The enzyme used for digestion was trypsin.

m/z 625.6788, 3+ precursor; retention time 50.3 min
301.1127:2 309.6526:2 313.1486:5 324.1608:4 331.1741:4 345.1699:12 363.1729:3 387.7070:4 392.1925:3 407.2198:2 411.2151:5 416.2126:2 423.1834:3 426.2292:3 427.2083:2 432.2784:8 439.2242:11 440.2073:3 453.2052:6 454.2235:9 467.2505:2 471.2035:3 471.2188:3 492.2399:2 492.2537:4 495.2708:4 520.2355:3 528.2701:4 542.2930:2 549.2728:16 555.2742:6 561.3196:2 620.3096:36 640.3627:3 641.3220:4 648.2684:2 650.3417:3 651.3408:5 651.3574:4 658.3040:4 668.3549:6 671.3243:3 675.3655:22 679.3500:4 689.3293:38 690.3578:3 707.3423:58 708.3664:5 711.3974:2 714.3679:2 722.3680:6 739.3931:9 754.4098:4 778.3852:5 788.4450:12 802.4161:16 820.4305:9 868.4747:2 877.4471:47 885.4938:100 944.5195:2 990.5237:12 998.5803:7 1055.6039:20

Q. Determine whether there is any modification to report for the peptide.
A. No modification to report.

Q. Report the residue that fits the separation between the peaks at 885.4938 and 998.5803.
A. With a residue mass of 113.0841, leucine or isoleucine (L/I) matches the gap of 113.0865.

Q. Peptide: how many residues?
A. It contains 19 residues.

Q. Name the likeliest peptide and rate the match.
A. HVSPAGASIGLPLNETLAK - confident

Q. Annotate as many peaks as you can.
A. y8 at 885.49, b8 at 707.34, b10 at 877.45, b8-H2O at 689.33, b7 at 620.31, y6 at 675.37, y10 at 1055.60, b6 at 549.27, b9-H2O at 802.42, y7 at 788.45, b8-H2O++ at 345.17, b11 at 990.52, b10++ at 439.22, b9 at 820.43, int. PLNE at 454.22, y4 at 432.28, y9 at 998.58, int. PLNETL at 668.35, b15++ at 722.37, int. PLNET at 555.27, int. SPAG at 313.15, a8 at 679.35, b3 at 324.16, b5 at 492.25, y8-NH3 at 868.47, y5 at 561.32